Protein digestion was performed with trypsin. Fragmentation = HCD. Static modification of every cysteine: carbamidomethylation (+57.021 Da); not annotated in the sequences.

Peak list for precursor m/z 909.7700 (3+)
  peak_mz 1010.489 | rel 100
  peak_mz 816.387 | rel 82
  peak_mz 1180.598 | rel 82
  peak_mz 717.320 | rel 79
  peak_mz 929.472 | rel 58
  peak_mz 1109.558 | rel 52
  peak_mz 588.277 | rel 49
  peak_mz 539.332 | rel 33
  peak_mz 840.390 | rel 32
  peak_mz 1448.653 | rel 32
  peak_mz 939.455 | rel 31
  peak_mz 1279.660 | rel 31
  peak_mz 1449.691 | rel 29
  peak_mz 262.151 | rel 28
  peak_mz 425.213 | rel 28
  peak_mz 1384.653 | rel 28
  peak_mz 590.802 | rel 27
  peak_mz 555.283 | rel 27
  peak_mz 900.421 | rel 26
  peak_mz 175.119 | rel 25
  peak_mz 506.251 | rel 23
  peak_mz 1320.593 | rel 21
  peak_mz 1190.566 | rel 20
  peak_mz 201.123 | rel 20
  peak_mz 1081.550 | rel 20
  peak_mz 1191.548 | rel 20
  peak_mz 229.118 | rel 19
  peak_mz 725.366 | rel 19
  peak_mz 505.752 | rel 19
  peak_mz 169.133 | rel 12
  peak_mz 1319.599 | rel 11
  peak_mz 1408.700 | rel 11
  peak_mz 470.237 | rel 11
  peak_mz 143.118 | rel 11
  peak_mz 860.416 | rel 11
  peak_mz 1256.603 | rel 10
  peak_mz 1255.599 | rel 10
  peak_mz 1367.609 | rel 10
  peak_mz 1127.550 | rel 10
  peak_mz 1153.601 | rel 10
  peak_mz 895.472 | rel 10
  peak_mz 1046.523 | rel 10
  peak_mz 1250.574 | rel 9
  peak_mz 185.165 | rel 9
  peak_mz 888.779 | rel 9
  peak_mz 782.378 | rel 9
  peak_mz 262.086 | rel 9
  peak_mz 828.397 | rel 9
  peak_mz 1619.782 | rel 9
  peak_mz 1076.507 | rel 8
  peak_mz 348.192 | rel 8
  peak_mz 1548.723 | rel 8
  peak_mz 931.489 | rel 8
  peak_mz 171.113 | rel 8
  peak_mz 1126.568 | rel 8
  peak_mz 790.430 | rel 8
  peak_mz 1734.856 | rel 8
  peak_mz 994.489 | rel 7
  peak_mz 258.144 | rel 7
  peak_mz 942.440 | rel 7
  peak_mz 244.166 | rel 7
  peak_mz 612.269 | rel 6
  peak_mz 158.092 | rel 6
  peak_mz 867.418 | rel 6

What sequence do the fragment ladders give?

Since the precursor at m/z 909.7700 has charge 3+, its neutral mass is 2726.288 Da.

y ladder, starting at 19.018 for water plus a proton, read from the C-terminus:
y1 175.119: +156.101 = R
y2 262.151: +87.032 = S
y3 425.213: +163.062 = Y
y4 588.277: +163.064 = Y
y5 717.320: +129.043 = E
y6 816.387: +99.067 = V
y7 929.472: +113.085 = L/I
y8 1076.507: +147.035 = M(+15.99)
y10 1319.599: +243.092 = tentatively D + Q, or E + N, or G + W, order unknown
y11 1448.653: +129.054 = E
Last y ion to whole peptide (MH+): 1278.64 = a gap, not read here

From the N-terminus, the b series, with one proton (1.007) as its origin:
b2 229.118: +228.111 = tentatively D + L/I, or E + V, or M + P, order unknown
b 725.366: +496.248 = a gap, not read here
b 840.390: +115.024 = D
b 939.455: +99.065 = V
b 1010.489: +71.034 = A
b 1109.558: +99.069 = V
b 1180.598: +71.040 = A
b 1279.660: +99.062 = V
b 1408.700: +129.040 = E

Partial sequence: [gap 228.111][gap 496.248]DVAVAVE[gap 243.092]M[Oxidation]LVEYYSR. Leu and Ile weigh the same, so both are written L.

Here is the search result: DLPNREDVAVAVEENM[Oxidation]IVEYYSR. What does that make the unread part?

228.111: DL, 228.111 by calculation
496.248: PNRE, 496.239 by calculation
243.092: EN, 243.086 by calculation
Its calculated mass is 2726.286 Da, and the precursor gives 2726.288.

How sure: 99%
Fragment annotation:
- b9, 1010.49
- y6, 816.39
- b11, 1180.60
- y5, 717.32
- y7, 929.47
- b10, 1109.56
- y4, 588.28
- b7, 840.39
- y11, 1448.65
- b8, 939.46
- b12, 1279.66
- y2, 262.15
- y3, 425.21
- b11^2+, 590.80
- b10^2+, 555.28
- y1, 175.12
- b9^2+ isotope, 506.25
- a2, 201.12
- b2, 229.12
- b6, 725.37
- b9^2+, 505.75
- y10, 1319.60
- b13, 1408.70
- VA-28 internal, 143.12
- y10-64 isotope, 1256.60
- y10-64, 1255.60
- NM[Oxidation] internal, 262.09
- y8, 1076.51
- VA internal, 171.11
- PNRED internal, 612.27
- y1-17, 158.09